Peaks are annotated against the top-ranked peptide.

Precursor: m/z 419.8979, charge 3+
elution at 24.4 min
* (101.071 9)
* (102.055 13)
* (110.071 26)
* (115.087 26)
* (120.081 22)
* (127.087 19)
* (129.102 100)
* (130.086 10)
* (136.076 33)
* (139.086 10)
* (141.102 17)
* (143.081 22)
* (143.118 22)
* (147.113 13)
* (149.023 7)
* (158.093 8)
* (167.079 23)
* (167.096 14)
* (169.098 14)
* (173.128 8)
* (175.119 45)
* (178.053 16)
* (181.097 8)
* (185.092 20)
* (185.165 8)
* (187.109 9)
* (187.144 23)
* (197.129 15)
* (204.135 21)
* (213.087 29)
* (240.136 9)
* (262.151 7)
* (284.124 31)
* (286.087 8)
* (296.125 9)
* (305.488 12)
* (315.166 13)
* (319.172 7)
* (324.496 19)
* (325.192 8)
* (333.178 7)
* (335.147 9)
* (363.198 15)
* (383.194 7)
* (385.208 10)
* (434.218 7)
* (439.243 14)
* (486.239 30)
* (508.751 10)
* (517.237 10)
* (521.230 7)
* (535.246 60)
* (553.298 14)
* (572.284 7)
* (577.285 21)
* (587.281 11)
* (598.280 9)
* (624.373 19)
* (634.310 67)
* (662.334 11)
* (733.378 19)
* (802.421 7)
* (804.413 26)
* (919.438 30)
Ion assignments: 175.119: y(1)+, 262.151: y(2)+, 363.198: y(3)+, 535.246: y(4)+, 634.310: y(5)+, 624.373: b(6)+, 158.093: y(1)-NH3+, 517.237: y(4)-H2O+, 439.243: b(8)-H2O++, 102.055: E immonium
ID: VKVEPAVD(+57.02)TSR, strong
Modified residues: carbamidomethylation on D8
Calculated monoisotopic mass: 1256.6725 Da
Mass error: -0.5 ppm
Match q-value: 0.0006
Protein: Filamin B (FLNB, A0A5F5PVA4)
Organism: Equus caballus

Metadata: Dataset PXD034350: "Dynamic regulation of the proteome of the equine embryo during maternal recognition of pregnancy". Sample from Equus caballus. Recorded for this sample: material: embryo (conceptus). Proteins were subjected to digestion with trypsin. Peptides were fragmented with HCD and the spectra were recorded on Q Exactive HF.